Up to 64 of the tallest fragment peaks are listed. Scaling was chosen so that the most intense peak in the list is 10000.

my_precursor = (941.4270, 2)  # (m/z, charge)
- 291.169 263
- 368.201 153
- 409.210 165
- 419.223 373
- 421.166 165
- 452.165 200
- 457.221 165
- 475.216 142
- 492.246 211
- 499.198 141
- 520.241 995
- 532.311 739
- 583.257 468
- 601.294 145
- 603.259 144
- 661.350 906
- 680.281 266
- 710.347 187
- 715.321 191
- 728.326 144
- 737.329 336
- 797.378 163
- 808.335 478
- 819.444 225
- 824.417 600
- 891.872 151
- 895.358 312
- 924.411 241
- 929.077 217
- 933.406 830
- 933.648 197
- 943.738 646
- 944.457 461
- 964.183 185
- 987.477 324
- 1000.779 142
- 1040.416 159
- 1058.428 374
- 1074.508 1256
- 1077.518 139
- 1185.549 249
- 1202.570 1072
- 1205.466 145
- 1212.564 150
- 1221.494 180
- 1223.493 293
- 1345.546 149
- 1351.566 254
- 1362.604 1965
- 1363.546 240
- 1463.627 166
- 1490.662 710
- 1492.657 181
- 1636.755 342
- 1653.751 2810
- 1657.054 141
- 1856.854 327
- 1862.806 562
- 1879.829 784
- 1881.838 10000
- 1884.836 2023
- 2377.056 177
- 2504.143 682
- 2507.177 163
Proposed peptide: VEYQC[Carbamidomethyl]QSYYELQGSK
Match probability: 0.90
Mods: carbamidomethylation on C5
Chemical formula: C82H120N20O29S
Mass error: +7.6 ppm
Explained intensity: 67%
Cleavages seen: 12 of 14
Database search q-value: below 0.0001
Source protein: Complement factor H-related protein 4 (CFHR4, Q92496)
Taxon: Homo sapiens
Neutral mass: 1880.839 Da
Residues whose order the peaks leave open: G13-K15
Fragment annotation: 291.17 -> y3, 419.22 -> y4, 492.25 -> a4, 520.24 -> b4, 532.31 -> y5, 661.35 -> y6, 680.28 -> b5, 737.33 -> y12-NH3++, 808.34 -> b6, 824.42 -> y7, 891.87 -> y14++, 895.36 -> b7, 987.48 -> y8, 1040.42 -> b8-H2O, 1058.43 -> b8, 1074.51 -> y9, 1185.55 -> y10-NH3, 1202.57 -> y10, 1221.49 -> b9, 1345.55 -> y11-NH3, 1362.60 -> y11, 1463.63 -> b11, 1490.66 -> y12, 1653.75 -> y13, 1881.84 -> p

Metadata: The sample under study is from Homo sapiens. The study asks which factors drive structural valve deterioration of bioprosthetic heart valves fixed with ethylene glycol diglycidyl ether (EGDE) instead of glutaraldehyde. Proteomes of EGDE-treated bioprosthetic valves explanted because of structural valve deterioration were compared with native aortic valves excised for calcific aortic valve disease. Enzyme: trypsin. The mass spectrometer used for acquisition was maXis.